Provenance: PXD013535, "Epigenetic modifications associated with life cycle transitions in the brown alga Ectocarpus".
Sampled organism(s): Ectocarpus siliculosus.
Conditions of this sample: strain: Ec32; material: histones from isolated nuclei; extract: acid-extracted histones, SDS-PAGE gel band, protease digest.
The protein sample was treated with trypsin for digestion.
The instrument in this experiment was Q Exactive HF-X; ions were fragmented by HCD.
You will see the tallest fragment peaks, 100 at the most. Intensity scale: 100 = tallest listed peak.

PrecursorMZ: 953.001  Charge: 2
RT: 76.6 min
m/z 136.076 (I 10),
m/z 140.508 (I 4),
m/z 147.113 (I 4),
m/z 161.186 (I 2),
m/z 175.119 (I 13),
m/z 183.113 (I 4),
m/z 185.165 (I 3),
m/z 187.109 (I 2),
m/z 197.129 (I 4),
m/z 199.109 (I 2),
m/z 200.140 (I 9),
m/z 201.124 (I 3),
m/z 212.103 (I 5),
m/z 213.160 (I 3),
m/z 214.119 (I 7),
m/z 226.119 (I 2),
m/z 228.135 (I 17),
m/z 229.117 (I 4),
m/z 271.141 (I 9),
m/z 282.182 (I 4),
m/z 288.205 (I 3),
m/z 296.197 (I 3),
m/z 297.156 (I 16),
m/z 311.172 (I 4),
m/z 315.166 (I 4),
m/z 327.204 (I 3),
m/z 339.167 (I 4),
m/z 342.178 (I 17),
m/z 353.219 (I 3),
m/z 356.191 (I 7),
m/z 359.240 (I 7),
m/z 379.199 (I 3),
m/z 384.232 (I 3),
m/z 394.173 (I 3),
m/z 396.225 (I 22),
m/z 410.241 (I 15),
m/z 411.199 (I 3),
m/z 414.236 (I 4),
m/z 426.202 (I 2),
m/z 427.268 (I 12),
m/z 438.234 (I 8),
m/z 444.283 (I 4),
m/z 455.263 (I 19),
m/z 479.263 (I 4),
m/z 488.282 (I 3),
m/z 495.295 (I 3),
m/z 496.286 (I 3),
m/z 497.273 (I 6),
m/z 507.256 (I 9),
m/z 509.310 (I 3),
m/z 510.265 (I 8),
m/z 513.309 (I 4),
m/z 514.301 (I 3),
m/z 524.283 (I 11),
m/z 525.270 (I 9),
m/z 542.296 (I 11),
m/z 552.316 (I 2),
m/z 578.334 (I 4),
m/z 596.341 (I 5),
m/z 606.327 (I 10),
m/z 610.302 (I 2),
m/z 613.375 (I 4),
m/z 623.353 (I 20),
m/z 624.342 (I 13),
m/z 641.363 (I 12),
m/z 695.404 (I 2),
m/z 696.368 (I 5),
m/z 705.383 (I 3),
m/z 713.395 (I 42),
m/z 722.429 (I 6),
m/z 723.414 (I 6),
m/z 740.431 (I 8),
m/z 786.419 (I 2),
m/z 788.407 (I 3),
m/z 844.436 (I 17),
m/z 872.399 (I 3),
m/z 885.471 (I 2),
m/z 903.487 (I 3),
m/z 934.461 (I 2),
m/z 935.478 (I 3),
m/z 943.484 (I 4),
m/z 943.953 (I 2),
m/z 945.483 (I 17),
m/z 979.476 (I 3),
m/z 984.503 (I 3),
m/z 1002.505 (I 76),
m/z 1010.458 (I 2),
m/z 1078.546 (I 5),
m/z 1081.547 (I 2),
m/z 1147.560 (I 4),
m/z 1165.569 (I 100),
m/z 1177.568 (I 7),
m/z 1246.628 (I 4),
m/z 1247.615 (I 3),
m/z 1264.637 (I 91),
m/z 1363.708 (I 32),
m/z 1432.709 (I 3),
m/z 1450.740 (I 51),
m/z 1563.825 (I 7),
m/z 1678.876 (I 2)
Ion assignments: Y immonium = 136.08 | y1+ = 175.12 | int. LS-H2O = 183.11 | int. SV = 187.11 | a3+ = 200.14 | int. LS = 201.12 | int. VN = 214.12 | int. PQ = 226.12 | b3+ = 228.14 | int. GVN = 271.14 | y2+ = 288.21 | int. NLS-H2O = 297.16 | int. NLS = 315.17 | int. VNL = 327.20 | b4+ = 342.18 | y3+ = 359.24 | int. VNLS = 414.24 | int. PQEA = 426.20 | a5+ = 427.27 | b5-NH3+ = 438.23 | b5+ = 455.26 | y4+ = 488.28 | a6+ = 514.30 | b6-H2O+ = 524.28 | b6-NH3+ = 525.27 | b6+ = 542.30 | b7-H2O+ = 623.35 | b7-NH3+ = 624.34 | b7+ = 641.36 | y6-NH3+ = 696.37 | y6+ = 713.40 | b8+ = 740.43 | y7+ = 844.44 | b9+ = 903.49 | b10-NH3+ = 943.48 | y8+ = 945.48 | y9-H2O+ = 984.50 | y9+ = 1002.51 | y10-H2O+ = 1147.56 | y10+ = 1165.57 | y11-H2O+ = 1246.63 | y11-NH3+ = 1247.62 | y11+ = 1264.64 | y12+ = 1363.71 | y13+ = 1450.74 | y14+ = 1563.83
Candidates, best first:
1) AGVNLSVVYGTMPQEALR | high, 99%
Formula: C83H137N23O26S; Cleavages seen: 14 of 17; Source protein: coproporphyrinogen oxidase (CPX1, D7FL60); Position in protein: 135-152; Protein's organism: Ectocarpus siliculosus; Precursor neutral mass: 1903.987 Da; Residues whose order the peaks leave open: A1-V3, P13-Q14